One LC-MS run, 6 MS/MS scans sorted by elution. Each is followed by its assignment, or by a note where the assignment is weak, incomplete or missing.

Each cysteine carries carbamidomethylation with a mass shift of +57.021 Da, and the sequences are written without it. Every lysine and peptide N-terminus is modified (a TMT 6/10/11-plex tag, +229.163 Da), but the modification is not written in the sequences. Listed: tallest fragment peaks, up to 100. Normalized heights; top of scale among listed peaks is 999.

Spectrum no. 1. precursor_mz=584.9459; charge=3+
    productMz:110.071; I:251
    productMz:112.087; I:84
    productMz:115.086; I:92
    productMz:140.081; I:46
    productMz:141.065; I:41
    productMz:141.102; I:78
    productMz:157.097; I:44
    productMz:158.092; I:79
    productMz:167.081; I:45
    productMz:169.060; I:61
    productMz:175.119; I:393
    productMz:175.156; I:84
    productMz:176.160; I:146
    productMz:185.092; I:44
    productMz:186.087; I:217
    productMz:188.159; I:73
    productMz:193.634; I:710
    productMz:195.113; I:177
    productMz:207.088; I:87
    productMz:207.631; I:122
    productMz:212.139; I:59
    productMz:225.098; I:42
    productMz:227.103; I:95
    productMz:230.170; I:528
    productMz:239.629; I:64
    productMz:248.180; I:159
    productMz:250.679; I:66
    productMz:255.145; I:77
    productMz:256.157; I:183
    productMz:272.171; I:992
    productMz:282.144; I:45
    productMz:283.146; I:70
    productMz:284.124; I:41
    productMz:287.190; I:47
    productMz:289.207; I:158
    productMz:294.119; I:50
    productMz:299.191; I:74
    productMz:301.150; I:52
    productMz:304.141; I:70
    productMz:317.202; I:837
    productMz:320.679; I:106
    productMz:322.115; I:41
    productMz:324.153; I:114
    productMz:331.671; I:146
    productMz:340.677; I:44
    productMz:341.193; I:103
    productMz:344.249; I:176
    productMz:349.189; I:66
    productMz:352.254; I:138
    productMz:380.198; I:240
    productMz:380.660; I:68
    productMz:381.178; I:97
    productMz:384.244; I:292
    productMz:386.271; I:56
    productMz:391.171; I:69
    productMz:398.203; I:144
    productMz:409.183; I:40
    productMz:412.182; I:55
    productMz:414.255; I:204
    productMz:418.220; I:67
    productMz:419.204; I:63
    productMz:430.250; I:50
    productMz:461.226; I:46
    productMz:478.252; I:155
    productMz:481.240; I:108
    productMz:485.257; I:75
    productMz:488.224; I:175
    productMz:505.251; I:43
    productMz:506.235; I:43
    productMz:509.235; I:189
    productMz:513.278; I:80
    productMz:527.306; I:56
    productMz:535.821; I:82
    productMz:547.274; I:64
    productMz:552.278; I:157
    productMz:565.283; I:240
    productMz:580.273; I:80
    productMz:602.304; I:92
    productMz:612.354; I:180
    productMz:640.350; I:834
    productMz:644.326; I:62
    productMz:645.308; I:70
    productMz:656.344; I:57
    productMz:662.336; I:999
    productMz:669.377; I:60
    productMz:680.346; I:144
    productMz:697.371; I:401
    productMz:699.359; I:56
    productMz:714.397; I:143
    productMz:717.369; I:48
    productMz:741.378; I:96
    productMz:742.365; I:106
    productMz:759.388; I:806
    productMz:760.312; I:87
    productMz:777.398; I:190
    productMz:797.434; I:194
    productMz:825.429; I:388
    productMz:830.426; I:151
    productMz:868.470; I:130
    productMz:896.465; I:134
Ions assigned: 175.119 = y1+ +R, 272.171 = y2+ +P, 760.312 = y6+, 380.660 = y6++, 317.202 = b1+ +S, 414.255 = b2+ +P, 640.350 = b4+ +PE, 697.371 = b5+ +G, 825.429 = b6+ +Q, 896.465 = b7+ +A, 158.092 = y1-NH3+, 255.145 = y2-NH3+, 341.193 = y3-H3PO4+, 478.252 = y4-H3PO4+, 239.629 = y4-H3PO4++, 565.283 = y5-H3PO4+, 283.146 = y5-H3PO4++, 662.336 = y6-H3PO4+, 331.671 = y6-H3PO4++, 759.388 = y7-H3PO4+, 380.198 = y7-H3PO4++, 830.426 = y8-H3PO4+, 289.207 = a1+, 612.354 = a4+, 669.377 = a5+, 797.434 = a6+, 868.470 = a7+, 157.097 = internal PS-CO, 167.081 = internal PS-H2O, 185.092 = internal PS, 186.087 = internal GQ, 195.113 = internal PP, 207.088 = internal SH-H2O, 225.098 = internal SH, 227.103 = internal PE, 282.144 = internal PPS, 284.124 = internal PEG, 324.153 = internal PPE, 381.178 = internal PPEG, 412.182 = internal PEGQ, 419.204 = internal PPSH, 509.235 = internal PPEGQ, 580.273 = internal PPEGQA, 110.071 = imm(H), 112.087 = imm(R-NH3), 230.170 = whole tag
Putative peptide: SPPEGQAPPSHS(ph)PR [very strong]
Precursor mass error: -2.1 ppm
Intensity explained: 66%

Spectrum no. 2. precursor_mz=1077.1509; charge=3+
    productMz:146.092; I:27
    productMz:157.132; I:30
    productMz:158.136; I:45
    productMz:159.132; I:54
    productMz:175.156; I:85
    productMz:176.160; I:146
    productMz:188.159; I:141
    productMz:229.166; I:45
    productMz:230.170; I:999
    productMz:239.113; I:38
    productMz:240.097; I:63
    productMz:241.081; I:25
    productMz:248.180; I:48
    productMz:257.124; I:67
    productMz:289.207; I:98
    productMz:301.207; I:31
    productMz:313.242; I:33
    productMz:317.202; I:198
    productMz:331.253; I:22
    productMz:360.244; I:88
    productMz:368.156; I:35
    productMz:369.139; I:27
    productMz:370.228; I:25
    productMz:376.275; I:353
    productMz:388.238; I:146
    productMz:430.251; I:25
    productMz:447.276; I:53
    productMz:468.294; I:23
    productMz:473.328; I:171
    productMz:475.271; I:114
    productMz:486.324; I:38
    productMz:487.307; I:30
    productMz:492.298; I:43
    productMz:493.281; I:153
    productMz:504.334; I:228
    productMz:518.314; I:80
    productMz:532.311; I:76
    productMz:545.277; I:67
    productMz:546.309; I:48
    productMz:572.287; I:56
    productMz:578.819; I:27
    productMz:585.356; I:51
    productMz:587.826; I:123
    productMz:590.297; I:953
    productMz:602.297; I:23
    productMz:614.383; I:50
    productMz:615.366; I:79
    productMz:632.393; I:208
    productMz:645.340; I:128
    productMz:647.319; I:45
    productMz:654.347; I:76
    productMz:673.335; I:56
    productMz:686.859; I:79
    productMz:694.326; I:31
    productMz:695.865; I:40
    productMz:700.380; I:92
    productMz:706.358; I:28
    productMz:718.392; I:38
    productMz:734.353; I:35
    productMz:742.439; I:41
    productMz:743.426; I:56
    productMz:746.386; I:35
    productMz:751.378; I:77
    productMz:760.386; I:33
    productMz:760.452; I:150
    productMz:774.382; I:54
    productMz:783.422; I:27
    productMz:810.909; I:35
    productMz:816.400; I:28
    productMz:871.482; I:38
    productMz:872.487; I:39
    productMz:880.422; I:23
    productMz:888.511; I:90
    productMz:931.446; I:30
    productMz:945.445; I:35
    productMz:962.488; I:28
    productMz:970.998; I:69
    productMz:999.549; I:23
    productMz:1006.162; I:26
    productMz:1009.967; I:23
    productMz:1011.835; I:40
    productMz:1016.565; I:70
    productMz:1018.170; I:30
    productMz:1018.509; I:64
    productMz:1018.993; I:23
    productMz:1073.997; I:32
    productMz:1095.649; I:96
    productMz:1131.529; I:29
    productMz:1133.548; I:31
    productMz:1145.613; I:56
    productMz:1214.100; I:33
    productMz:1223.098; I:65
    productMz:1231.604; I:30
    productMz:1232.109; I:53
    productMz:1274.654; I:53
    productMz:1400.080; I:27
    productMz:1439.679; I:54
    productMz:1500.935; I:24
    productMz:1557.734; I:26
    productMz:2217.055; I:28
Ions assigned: 376.275 = y1+ +K, 504.334 = y2+ +Q, 632.393 = y3+ +Q, 760.452 = y4+ +Q, 888.511 = y5+ +Q, 1016.565 = y6+ +Q, 1145.613 = y7+ +E, 1274.654 = y8+ +E, 317.202 = b1+ +S, 388.238 = b2+ +A, 475.271 = b3+ +S, 590.297 = b4+ +N(deam), 647.319 = b5+ +G, 486.324 = y2-H2O+, 487.307 = y2-NH3+, 614.383 = y3-H2O+, 615.366 = y3-NH3+, 742.439 = y4-H2O+, 743.426 = y4-NH3+, 871.482 = y5-NH3+, 999.549 = y6-NH3+, 370.228 = b2-H2O+, 572.287 = b4-H2O+, 289.207 = a1+, 360.244 = a2+, 447.276 = a3+, 230.170 = whole tag, 872.487 = y5-NH3+ isotope
Putative peptide: SASN(deam)GS(ph)KT(ph)DTEEEEEQQQQQK [strong]
Precursor mass error: -0.3 ppm
Intensity explained: 54%

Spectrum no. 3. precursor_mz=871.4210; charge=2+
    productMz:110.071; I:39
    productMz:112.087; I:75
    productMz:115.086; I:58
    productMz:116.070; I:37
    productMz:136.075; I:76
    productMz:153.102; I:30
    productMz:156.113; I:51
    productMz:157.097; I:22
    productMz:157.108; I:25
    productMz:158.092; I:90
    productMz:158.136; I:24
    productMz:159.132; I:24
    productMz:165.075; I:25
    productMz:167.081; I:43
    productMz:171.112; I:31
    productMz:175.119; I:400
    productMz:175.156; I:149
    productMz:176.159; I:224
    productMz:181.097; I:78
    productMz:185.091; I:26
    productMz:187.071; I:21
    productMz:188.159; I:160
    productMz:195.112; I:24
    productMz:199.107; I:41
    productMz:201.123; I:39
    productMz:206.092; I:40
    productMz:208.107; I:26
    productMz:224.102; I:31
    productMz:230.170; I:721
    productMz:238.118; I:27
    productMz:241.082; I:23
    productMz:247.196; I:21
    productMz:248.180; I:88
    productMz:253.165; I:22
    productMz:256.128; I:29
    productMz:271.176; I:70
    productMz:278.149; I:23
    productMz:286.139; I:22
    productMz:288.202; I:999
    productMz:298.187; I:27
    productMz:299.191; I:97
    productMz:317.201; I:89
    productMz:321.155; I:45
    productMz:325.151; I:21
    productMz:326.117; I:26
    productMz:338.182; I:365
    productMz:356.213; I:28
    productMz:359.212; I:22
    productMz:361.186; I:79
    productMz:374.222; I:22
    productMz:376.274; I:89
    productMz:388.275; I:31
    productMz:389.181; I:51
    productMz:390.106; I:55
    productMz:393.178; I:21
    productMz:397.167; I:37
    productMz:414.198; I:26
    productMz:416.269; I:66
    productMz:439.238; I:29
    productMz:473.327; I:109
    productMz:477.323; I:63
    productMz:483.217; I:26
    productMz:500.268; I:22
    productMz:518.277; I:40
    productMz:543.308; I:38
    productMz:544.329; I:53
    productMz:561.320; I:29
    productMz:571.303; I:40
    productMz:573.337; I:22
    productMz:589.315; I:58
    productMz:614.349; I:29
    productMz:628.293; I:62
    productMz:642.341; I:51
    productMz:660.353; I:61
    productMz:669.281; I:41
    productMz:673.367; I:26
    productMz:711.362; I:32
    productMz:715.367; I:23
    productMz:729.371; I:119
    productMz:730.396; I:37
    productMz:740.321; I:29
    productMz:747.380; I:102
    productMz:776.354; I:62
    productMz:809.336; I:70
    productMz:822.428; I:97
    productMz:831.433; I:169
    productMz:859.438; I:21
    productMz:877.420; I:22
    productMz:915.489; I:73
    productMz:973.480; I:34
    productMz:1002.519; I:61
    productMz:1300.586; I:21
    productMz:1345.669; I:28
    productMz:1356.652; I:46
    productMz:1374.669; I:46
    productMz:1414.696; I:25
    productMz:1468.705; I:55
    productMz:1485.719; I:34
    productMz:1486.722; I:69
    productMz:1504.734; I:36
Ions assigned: 175.119 = y1+ +R, 288.202 = y2+ +I, 573.337 = y5+ +AVD, 915.489 = y9+, 1002.519 = y10+ +S, 317.201 = b1+ +S, 374.222 = b2+ +G, 669.281 = b5+ +S(ph)GA, 740.321 = b6+ +A, 157.108 = y1-H2O+, 158.092 = y1-NH3+, 271.176 = y2-NH3+, 356.213 = b2-H2O+, 500.268 = b4-H3PO4+, 571.303 = b5-H3PO4+, 642.341 = b6-H3PO4+, 729.371 = b7-H3PO4+, 809.336 = b7-H2O+, 1356.652 = b14-H3PO4+, 822.428 = precursor-H3PO4++, 238.118 = internal ASP-H2O, 256.128 = internal ASP, 286.139 = internal SPT, 414.198 = internal PTGSA, 112.087 = imm(R-NH3), 230.170 = whole tag
Putative peptide: SGS(ph)GAASPTGSAVDIR [weak]; S(ph)GSGAASPTGSAVDIR [weak]; SGSGAAS(ph)PTGSAVDIR [very weak]

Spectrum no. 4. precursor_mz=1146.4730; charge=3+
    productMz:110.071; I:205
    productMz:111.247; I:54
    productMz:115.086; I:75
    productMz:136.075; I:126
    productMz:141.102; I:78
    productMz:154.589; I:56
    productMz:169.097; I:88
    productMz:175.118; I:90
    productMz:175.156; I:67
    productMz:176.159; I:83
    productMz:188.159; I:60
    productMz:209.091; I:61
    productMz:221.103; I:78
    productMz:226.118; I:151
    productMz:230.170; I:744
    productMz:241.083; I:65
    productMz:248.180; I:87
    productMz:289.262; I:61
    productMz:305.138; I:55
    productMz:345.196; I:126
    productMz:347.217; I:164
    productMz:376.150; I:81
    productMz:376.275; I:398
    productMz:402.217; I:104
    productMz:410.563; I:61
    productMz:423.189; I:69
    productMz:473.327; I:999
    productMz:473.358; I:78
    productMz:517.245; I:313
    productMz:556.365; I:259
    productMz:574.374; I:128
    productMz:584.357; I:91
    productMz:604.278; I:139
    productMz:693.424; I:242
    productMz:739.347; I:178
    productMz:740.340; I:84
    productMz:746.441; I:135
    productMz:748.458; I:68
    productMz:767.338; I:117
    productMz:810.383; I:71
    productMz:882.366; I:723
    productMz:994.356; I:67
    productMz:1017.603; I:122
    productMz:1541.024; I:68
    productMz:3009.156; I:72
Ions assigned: 376.275 = y1+ +K, 473.327 = y2+ +P, 345.196 = b1+ +D, 402.217 = b2+ +G, 517.245 = b3+ +D, 604.278 = b4+ +S, 767.338 = b5+ +Y, 882.366 = b6+ +D, 556.365 = y3-H3PO4+, 693.424 = y4-H3PO4+, 347.217 = y4-H3PO4++, 1017.603 = y7-H3PO4+, 739.347 = a5+, 226.118 = internal PQ, 376.150 = internal YDP, 110.071 = imm(H), 136.075 = imm(Y), 230.170 = whole tag
Putative peptide: DGDSYDPYDFS(ph)DTEEEM(ox)PQVHT(ph)PK as its M+1 isotope [weak]; DGDSYDPY(ph)DFSDTEEEM(ox)PQVHT(ph)PK as its M+1 isotope [very weak]; DGDSYDPYDFSDT(ph)EEEM(ox)PQVHT(ph)PK as its M+1 isotope [very weak]

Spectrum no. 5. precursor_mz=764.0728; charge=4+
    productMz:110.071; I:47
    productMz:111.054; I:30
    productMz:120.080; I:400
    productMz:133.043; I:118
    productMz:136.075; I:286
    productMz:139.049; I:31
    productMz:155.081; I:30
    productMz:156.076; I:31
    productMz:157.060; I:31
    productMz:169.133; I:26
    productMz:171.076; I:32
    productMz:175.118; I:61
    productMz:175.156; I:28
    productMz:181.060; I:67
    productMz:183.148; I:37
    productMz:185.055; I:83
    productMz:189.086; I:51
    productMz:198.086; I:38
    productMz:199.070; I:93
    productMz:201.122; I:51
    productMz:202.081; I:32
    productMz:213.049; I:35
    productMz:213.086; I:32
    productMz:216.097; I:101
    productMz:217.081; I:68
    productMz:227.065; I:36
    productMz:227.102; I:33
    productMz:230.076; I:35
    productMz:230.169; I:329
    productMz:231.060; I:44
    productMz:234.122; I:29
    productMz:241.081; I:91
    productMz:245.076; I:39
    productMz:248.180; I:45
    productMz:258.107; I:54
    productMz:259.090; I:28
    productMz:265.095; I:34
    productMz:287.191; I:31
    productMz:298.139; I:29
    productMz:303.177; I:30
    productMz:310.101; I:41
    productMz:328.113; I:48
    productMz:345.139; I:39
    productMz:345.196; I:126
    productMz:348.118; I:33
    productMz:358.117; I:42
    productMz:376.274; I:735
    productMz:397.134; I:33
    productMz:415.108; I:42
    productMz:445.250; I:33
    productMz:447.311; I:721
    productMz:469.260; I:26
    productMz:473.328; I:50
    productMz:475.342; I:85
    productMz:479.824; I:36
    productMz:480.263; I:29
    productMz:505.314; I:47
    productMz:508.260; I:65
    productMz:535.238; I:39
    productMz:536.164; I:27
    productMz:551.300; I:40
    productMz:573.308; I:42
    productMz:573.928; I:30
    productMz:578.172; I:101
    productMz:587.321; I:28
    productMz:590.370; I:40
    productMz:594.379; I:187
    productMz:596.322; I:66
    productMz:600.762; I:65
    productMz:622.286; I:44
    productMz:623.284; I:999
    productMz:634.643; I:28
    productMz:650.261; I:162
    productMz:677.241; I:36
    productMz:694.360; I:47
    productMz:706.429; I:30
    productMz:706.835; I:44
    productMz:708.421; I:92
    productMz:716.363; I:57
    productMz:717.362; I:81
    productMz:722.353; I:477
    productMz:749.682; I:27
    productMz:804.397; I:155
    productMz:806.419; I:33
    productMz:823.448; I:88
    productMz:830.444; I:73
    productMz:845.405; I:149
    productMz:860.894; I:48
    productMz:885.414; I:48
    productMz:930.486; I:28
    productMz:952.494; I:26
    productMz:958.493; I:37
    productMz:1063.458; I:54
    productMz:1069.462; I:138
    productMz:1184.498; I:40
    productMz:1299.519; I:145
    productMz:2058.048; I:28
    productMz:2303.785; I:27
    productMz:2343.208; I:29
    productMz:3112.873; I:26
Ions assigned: 376.274 = y1+ +K, 447.311 = y2+ +A, 594.379 = y3+ +F, 708.421 = y4+ +N, 823.448 = y5+ +D, 952.494 = y6+ +E, 345.196 = b1+ +D, 508.260 = b2+ +Y, 623.284 = b3+ +D, 722.353 = b4+ +V, 885.414 = b5+ +Y, 806.419 = y5-NH3+, 1069.462 = b7-H3PO4+, 1184.498 = b8-H3PO4+, 1299.519 = b9-H3PO4+, 480.263 = a2+, 694.360 = a4+, 189.086 = internal ES-CO, 198.086 = internal SQ-H2O, 199.070 = internal ES-H2O, 202.081 = internal DN-CO, 216.097 = internal SQ, 217.081 = internal ES, 227.065 = internal ED-H2O, 230.076 = internal DN, 231.060 = internal DN(deam), 245.076 = internal ED, 258.107 = internal QE, 345.139 = internal SQE, 120.080 = imm(F), 133.043 = imm(C(cam)), 136.075 = imm(Y), 230.169 = whole tag
Putative peptide: DYDVYS(ph)DN(deam)DICSQESEDNFAK [strong]
Precursor mass error: +1.5 ppm
Intensity explained: 65%

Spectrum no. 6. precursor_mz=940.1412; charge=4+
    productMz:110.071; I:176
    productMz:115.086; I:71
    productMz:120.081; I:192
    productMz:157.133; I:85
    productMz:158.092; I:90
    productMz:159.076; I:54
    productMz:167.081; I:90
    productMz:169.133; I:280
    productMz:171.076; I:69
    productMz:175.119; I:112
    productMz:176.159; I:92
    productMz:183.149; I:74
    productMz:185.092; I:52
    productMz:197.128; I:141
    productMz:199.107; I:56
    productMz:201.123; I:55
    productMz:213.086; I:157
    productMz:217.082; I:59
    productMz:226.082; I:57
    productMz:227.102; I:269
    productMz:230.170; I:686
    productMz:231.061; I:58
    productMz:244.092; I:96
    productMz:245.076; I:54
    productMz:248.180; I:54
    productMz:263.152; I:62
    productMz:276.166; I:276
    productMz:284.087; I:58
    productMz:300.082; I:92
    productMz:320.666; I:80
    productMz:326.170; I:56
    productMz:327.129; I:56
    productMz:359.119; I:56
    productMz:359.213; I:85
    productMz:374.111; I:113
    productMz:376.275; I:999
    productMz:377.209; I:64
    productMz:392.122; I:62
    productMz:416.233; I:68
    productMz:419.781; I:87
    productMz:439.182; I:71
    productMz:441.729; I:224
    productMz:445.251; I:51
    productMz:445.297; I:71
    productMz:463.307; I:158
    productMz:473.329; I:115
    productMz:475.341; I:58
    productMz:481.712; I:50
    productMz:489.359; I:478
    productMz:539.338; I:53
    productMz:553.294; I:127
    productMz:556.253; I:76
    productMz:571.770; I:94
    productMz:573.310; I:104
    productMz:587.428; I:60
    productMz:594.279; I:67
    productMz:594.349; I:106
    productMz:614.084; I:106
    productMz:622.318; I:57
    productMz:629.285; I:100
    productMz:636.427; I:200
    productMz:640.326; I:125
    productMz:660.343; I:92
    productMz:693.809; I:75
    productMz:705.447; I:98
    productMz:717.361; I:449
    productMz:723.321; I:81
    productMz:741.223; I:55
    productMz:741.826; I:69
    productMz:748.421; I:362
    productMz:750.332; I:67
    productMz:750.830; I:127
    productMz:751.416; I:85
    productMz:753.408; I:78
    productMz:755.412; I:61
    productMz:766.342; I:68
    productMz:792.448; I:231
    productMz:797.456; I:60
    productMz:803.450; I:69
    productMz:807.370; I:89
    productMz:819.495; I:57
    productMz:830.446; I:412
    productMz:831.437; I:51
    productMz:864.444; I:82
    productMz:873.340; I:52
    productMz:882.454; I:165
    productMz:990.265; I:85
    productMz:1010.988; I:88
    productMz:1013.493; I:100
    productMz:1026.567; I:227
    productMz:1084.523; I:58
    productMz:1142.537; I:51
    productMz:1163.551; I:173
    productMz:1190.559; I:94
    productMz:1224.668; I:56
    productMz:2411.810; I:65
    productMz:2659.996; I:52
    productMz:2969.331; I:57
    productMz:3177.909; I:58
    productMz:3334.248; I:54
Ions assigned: 376.275 = y1+ +K, 489.359 = y2+ +L, 636.427 = y3+ +F, 359.213 = b1+ +E, 416.233 = b2+ +G, 553.294 = b3+ +H, 640.326 = b4+ +S, 320.666 = b4++, 753.408 = b5+ +L, 377.209 = b5++, 882.454 = b6+ +E, 441.729 = b6++, 1013.493 = b7+ +M, 1142.537 = b8+ +E, 571.770 = b8++, 629.285 = b9++ +N(deam), 693.809 = b10++ +E, 750.830 = b11++ +N, 807.370 = b12++ +L, 705.447 = y4-H3PO4+, 819.495 = y5-H3PO4+, 622.318 = b4-H2O+, 864.444 = b6-H2O+, 741.826 = b11-H2O++, 244.092 = internal GAD, 359.119 = internal N(deam)EN, 110.071 = imm(H), 120.081 = imm(F), 230.170 = whole tag
Putative peptide: EGHSLEMEN(deam)ENLVENGADS(ph)DEDDNS(ph)FLK as its M+1 isotope [strong]
Intensity explained: 40%

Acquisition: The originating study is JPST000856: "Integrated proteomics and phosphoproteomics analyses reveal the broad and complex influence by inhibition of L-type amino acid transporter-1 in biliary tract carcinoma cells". The sample material stems from Homo sapiens. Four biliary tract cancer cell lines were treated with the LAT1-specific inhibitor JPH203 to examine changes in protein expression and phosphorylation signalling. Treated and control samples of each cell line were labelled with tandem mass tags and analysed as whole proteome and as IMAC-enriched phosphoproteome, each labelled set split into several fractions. Experimental condition: strain: KKU-213; material: biliary tract cancer cells; extract: IMAC phosphopeptide enrichment. enzyme=trypsin. The peptides were measured on Q Exactive.